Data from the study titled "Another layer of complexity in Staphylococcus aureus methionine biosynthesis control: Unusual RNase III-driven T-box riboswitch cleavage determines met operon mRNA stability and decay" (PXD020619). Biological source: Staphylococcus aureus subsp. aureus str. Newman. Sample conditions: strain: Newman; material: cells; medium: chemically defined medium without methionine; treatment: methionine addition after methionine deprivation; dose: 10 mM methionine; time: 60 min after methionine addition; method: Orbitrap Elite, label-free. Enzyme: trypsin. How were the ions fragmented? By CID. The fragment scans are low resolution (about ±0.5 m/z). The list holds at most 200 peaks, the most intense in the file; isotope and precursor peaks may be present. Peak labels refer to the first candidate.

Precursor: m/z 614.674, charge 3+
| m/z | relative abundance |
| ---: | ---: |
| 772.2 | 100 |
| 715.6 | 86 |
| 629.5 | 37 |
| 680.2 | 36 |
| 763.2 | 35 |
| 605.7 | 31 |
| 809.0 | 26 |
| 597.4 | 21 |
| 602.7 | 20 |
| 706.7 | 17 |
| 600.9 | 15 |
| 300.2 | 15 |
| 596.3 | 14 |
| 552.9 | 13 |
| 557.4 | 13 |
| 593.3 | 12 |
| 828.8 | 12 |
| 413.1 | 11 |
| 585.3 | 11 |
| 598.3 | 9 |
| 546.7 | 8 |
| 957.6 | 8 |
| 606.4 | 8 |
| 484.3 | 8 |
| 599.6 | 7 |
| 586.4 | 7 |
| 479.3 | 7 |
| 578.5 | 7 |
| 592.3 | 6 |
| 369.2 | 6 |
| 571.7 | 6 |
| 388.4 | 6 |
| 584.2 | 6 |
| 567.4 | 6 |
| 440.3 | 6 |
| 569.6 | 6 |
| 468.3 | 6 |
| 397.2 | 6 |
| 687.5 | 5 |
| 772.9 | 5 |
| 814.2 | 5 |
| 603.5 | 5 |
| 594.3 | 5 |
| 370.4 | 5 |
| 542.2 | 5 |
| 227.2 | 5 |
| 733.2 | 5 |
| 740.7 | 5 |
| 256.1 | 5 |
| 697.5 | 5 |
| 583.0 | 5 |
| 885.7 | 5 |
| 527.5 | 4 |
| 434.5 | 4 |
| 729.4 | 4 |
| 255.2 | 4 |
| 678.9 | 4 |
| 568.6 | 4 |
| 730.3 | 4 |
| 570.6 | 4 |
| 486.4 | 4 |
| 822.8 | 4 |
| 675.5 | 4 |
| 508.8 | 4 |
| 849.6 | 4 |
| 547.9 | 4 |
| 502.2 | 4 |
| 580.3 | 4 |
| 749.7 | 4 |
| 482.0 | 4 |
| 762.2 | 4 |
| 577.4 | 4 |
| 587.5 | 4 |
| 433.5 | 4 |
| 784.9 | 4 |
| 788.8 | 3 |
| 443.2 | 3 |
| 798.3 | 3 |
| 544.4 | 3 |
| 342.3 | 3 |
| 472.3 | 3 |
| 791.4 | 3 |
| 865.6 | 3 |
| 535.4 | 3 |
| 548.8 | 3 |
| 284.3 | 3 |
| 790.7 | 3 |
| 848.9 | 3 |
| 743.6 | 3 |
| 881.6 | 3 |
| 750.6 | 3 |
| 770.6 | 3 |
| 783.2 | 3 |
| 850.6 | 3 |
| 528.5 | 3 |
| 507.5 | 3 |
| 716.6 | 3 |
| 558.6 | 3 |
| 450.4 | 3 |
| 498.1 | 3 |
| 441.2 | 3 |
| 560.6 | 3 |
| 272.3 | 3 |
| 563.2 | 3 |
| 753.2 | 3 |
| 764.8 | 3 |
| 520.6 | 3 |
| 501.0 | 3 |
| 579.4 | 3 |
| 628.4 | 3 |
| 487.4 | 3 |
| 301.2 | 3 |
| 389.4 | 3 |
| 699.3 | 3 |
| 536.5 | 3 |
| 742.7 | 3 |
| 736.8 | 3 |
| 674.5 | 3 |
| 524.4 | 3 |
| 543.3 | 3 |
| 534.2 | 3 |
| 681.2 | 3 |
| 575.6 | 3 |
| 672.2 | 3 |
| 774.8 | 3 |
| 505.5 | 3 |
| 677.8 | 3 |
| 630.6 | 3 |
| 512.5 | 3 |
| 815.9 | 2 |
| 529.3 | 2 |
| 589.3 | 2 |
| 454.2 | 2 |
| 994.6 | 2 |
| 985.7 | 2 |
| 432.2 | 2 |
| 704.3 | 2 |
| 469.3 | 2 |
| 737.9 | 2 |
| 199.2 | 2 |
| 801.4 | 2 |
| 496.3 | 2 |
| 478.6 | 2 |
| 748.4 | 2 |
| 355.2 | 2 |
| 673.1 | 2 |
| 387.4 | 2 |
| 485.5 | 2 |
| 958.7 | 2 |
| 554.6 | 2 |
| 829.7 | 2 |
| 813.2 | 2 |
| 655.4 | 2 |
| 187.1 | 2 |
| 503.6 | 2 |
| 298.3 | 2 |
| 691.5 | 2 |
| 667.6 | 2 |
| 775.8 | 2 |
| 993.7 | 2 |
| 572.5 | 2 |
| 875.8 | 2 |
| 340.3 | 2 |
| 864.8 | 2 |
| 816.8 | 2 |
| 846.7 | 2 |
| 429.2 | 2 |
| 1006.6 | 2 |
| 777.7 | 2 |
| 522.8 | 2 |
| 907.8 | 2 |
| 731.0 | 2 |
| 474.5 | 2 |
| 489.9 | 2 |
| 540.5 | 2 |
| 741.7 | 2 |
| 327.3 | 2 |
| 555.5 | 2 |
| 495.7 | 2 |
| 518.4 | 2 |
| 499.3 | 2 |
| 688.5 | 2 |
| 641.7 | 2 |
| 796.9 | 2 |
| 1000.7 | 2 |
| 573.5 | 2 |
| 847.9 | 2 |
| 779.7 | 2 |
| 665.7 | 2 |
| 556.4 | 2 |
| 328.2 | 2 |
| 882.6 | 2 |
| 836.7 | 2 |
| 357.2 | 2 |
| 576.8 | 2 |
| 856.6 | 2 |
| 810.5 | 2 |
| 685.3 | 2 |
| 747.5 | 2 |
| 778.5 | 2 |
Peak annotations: 600.9 is y10 2+, 629.5 is y11 2+, 680.2 is y12 2+, 715.6 is y13 2+, 772.2 is y14 2+, 828.8 is y15 2+, 552.9 is y15 3+, 187.1 is b2, 300.2 is b3, 413.1 is b4, 484.3 is b5, 585.3 is b6, 763.2 is y14-H2O 2+, 557.4 is y9 2+ or a6, 706.7 is y13-H2O 2+ or y13-NH3 2+, 485.5 is b5 13C
Possible sequences:
* N[+0.9840]AIIATGSRPIEIPNFK - fairly high, 95%
Mods: deamidation on N1
Molecular formula: C83H136N22O25
Monoisotopic mass: 1841.0047 Da
Matched intensity: 37%
Backbone bonds with an ion: 6 of 16
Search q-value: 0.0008
Order not fixed by the main ion series: N1-A2, S8-K17